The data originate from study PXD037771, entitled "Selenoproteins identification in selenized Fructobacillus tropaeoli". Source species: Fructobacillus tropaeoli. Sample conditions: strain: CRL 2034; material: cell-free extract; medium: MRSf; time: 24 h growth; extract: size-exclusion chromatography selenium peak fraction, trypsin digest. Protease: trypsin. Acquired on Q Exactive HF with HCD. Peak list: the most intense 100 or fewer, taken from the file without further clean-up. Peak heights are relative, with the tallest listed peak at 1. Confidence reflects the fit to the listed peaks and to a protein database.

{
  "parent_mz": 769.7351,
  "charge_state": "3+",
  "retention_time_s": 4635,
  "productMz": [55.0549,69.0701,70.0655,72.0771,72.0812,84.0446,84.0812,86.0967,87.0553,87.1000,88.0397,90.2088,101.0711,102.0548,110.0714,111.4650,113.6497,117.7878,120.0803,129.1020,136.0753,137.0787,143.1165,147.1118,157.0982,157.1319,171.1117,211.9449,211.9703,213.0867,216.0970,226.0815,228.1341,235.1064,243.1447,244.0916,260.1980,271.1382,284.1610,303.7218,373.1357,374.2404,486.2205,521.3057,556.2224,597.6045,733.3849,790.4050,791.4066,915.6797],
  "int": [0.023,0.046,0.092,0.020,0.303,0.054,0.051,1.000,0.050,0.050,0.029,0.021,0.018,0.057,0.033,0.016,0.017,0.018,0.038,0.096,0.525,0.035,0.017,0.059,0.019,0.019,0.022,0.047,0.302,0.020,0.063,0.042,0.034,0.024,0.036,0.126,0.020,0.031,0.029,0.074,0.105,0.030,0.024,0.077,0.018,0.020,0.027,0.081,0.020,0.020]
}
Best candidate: NEELSTLIYAIGGGVGPDFNIK
Estimated probability: 90%
Alternatives: none close
Elemental formula: C104H163N25O34; Theoretical neutral mass: 2306.1794 Da; Precursor mass error: +1.8 ppm; Share of listed intensity explained: 81%; Cleavages seen: 9 of 21; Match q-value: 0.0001; From protein: DNA topoisomerase 4 subunit B (parE, A0ABN9YJ28); Location: 470-491; Protein's organism: Fructobacillus tropaeoli; Measured neutral mass: 2306.183 Da; Order not fixed by the main ion series: N1-E2, S5-V15, P17-D18
Annotation:
86.0967	imm. L/I
136.0753	imm. Y
72.0812	imm. V
244.0916	b2
373.1357	b3
129.1020	y1-H2O
70.0655	imm. P
790.4050	y7
521.3057	y4
216.0970	a2
147.1118	y1
102.0548	imm. E
84.0446	imm. E-H2O
84.0812	imm. K-NH3
87.1000	imm. L/I 13C
87.0553	a1
226.0815	b2-H2O
120.0803	imm. F
137.0787	imm. Y 13C
228.1341	internal-NI
271.1382	internal-GGGV
374.2404	y3
88.0397	imm. D
733.3849	y6
235.1064	internal-YA
486.2205	b4
171.1117	internal-IG
260.1980	y2
791.4066	y7 13C
213.0867	internal-PD
157.0982	internal-GV
556.2224	b5-NH3
143.1165	internal-IG-CO